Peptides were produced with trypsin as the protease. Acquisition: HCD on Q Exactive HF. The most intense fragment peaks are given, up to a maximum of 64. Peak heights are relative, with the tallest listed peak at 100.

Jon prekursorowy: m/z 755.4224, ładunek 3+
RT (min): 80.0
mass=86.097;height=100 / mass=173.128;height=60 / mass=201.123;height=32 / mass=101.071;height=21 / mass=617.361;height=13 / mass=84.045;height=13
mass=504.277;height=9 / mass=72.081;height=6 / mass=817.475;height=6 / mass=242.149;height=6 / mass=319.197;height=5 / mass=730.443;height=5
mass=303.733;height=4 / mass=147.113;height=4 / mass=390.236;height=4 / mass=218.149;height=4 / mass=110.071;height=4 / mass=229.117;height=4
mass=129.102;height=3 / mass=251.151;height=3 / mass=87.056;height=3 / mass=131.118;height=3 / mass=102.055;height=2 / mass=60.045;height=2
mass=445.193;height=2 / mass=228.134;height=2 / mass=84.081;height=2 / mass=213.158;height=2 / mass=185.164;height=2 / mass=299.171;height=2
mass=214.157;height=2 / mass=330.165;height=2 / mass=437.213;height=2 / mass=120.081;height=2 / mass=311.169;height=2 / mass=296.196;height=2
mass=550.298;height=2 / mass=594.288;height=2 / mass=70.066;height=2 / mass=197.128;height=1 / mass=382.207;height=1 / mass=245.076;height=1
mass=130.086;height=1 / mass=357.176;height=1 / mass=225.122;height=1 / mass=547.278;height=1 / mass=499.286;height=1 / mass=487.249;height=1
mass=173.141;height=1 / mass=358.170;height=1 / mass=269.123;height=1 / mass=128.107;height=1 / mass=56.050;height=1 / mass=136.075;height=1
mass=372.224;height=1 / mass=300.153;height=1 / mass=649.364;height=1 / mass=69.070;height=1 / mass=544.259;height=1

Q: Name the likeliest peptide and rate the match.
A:
- SLEDVLHLADLQLSILNATAK | almost certain

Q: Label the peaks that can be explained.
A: {"a1": 60.045, "imm V": 72.081, "imm E-H2O": 84.045, "imm K-NH3": 84.081, "imm L/I": 86.097, "imm N": 87.056, "imm Q": 101.071, "imm E": 102.055, "imm H": 110.071, "y1-H2O": 129.102, "y1-NH3": 130.086, "y1": 147.113, "a2": 173.128, "int. VL-CO": 185.164, "b2": 201.123, "int. VL": 213.158, "int. LQ-CO": 214.157, "y2": 218.149, "int. LN": 228.134, "int. DL": 229.117, "int. LQ": 242.149, "int. ED": 245.076, "int. LH": 251.151, "int. LNA": 299.171, "int. LAD": 300.153, "y3": 319.197, "b3": 330.165, "int. DLQ": 357.176, "int. NATA": 358.170, "y4-H2O": 372.224, "y4": 390.236, "int. HLAD": 437.213, "b4": 445.193, "y5-NH3": 487.249, "y5": 504.277, "b5": 544.259, "b10^2+": 547.278, "y6": 617.361, "y7": 730.443, "y8": 817.475}